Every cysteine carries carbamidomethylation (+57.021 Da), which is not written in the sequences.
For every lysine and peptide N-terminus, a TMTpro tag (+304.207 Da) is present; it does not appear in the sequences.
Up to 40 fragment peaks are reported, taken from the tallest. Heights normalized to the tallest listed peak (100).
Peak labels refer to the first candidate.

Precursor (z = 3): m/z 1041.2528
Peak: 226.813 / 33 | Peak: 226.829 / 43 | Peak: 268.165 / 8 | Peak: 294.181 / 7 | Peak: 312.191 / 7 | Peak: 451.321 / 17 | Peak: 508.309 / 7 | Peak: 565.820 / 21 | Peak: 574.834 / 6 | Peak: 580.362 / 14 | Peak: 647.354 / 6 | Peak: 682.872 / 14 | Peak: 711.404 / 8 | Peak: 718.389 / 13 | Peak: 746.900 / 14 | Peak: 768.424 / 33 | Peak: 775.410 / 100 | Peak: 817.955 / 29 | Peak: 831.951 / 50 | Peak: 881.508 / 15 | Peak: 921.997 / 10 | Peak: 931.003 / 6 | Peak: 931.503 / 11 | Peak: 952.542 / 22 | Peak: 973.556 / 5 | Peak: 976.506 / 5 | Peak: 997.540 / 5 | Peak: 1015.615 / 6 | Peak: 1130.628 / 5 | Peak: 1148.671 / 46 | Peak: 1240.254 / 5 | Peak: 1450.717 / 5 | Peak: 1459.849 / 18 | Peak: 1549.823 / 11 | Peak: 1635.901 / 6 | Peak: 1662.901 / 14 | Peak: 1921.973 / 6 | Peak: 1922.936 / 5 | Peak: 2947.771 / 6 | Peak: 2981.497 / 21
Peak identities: 268.165 (internal GIP), 294.181 (internal IPT-H2O), 312.191 (internal IPT), 451.321 (y1), 508.309 (b3++), 565.820 (b4++), 574.834 (y8++), 580.362 (y2), 647.354 (b5++), 682.872 (b6++), 711.404 (y3), 718.389 (b7++), 746.900 (b8++), 768.424 (y4), 775.410 (b9++), 831.951 (b10++), 881.508 (y5), 921.997 (b12-H2O++), 931.003 (b12++), 931.503 (b12++ isotope), 952.542 (y6), 1015.615 (b3), 1130.628 (b4), 1148.671 (y8), 1459.849 (y11), 1549.823 (b9), 1662.901 (b10)
Candidate: YKDDYAAGGIPTLPVALGMEK
Probability: 99%
Taxon: Bdellovibrio bacteriovorus
Order not shown by the fragments: Y1-D3, P11-T12, P14-V15

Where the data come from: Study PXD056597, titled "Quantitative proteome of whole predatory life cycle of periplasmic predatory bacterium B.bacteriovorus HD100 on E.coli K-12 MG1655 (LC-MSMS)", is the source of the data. organism=Bdellovibrio bacteriovorus HD100. Experimental condition: strain: HD100 and K-12 MG1655; material: cell pellet; genotype: wild type; medium: Ca/HEPES buffer. Peptides were generated by digestion with trypsin. The instrument was Orbitrap Fusion Lumos.